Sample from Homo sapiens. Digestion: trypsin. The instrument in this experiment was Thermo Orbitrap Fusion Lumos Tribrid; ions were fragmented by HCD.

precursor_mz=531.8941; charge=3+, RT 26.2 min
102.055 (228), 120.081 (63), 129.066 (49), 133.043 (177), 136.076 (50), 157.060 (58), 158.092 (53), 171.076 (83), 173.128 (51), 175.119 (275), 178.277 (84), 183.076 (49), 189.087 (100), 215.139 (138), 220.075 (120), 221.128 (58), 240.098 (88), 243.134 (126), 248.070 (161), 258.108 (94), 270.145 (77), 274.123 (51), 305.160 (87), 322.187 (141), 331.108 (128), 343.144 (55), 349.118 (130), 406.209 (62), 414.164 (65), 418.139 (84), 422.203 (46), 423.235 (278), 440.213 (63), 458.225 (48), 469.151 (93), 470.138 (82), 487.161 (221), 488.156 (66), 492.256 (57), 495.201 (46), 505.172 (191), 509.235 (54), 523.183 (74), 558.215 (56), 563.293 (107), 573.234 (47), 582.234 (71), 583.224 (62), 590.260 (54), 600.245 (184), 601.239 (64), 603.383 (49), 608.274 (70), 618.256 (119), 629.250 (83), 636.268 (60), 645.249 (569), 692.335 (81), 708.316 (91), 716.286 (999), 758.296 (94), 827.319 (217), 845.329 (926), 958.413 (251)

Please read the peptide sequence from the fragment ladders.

Precursor m/z 531.8941, charge 3+, neutral mass 1592.660 Da.

y ions, from the C-terminus, starting at water plus a proton (19.018):
y1 175.119: +156.101 = R
y2 322.187: +147.068 = F
y3 423.235: +101.048 = T
y4 645.249: +222.014 = C(+119.00)
y5 716.286: +71.037 = A
y6 845.329: +129.043 = E
y7 958.413: +113.084 = L/I
Last y ion to whole peptide (MH+): 635.25 = a stretch that the mass alone does not identify

From a start of one proton (1.007), the b ions read from the N-terminal end:
b2 248.070: +247.063 = a gap that may be C(+57.02) + S (this step gives no order)
b3 349.118: +101.048 = T
b5 523.183: +174.065 = a mass that would fit S + S
b6 636.268: +113.085 = L/I

These singly charged ions give only part of the sequence: (247.063 Da)T(174.065 Da)LLEAC[Cysteinyl]TFR. L stands for leucine or isoleucine, which have the same mass.

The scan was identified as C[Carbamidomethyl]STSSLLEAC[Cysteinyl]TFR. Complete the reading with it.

247.063: C[Carbamidomethyl]S, 247.063 by calculation
174.065: SS, 174.064 by calculation
The whole peptide comes to 1592.663 Da, against 1592.660 measured.

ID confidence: very likely, 90%
Labelled peaks: {"y1": 175.119, "y2": 322.187, "y3": 423.235, "y4": 645.249, "y5": 716.286, "y6": 845.329, "y7": 958.413, "b2": 248.070, "b3": 349.118, "b5": 523.183, "b6": 636.268, "y1-NH3": 158.092, "y2-NH3": 305.160, "y3-NH3": 406.209, "y6-H2O": 827.319, "y6-H2O²⁺": 414.164, "y12-H2O²⁺": 708.316, "b3-H2O": 331.108, "b4-H2O": 418.139, "b5-H2O": 505.172, "b6-H2O": 618.256, "a1": 133.043, "a2": 220.075, "a6": 608.274, "int(ST-H2O)": 171.076, "int(ST)": 189.087, "int(LE-CO)": 215.139, "int(LE)": 243.134, "Imm-E": 102.055, "Imm-F": 120.081}